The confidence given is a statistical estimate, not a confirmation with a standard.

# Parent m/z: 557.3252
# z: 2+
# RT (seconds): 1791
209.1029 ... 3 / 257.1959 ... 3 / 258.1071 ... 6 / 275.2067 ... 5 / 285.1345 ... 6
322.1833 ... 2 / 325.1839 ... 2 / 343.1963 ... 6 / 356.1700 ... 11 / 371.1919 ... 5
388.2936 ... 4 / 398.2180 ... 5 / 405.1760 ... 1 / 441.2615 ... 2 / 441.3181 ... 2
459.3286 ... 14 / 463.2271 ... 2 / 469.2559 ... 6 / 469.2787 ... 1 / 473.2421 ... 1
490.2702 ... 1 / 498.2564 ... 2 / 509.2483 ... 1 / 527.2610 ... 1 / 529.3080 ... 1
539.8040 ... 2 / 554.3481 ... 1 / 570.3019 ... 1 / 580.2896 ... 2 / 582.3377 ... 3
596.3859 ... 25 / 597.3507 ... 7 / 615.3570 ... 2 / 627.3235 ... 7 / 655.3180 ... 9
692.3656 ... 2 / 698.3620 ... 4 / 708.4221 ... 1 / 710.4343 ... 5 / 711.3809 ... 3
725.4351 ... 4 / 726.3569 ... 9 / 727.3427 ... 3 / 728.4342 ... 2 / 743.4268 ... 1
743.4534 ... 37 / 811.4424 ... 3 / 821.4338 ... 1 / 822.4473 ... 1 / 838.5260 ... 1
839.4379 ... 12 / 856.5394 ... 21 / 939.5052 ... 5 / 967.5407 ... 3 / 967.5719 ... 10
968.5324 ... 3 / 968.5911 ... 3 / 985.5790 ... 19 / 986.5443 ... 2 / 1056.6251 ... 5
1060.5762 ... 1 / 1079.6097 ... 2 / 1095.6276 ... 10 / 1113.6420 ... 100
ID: GAEIFHALKK
Estimated probability: 99%
Alternatives: -
Modifications: none; Molecular formula: C52H84N14O13; Calculated mass: 1112.6342 Da; Source protein: Enolase (eno, B8GW68); Position in protein: 182-191; Organism: Caulobacter vibrioides; Precursor neutral mass: 1112.636 Da; Residues whose order the peaks leave open: none
Fragment matches: 209.10 [internal HA]; 257.20 [y2-H2O]; 258.11 [b3]; 275.21 [y2]; 285.13 [internal FH]; 343.20 [a4]; 356.17 [internal FHA]; 371.19 [b4]; 388.29 [y3]; 398.22 [internal IFH]; 441.32 [y4-H2O]; 459.33 [y4]; 469.26 [internal IFHA]; 527.26 [internal EIFH]; 596.39 [y5]; 627.32 [a6]; 655.32 [b6]; 698.36 [a7]; 726.36 [b7]; 743.45 [y6]; 811.44 [a8]; 821.43 [b8-H2O]; 839.44 [b8]; 856.54 [y7]; 967.54 [b9]; 967.57 [y8-H2O]; 985.58 [y8]; 1056.63 [y9]; 1113.64 [precursor]

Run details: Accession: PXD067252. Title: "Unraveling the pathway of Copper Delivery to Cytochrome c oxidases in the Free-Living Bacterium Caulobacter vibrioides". The sample analysed here came from Caulobacter vibrioides NA1000. Conditions of this sample: strain: NA1000; material: whole cells. The protein sample was treated with trypsin for digestion. The mass spectrometer was timsTOF Pro.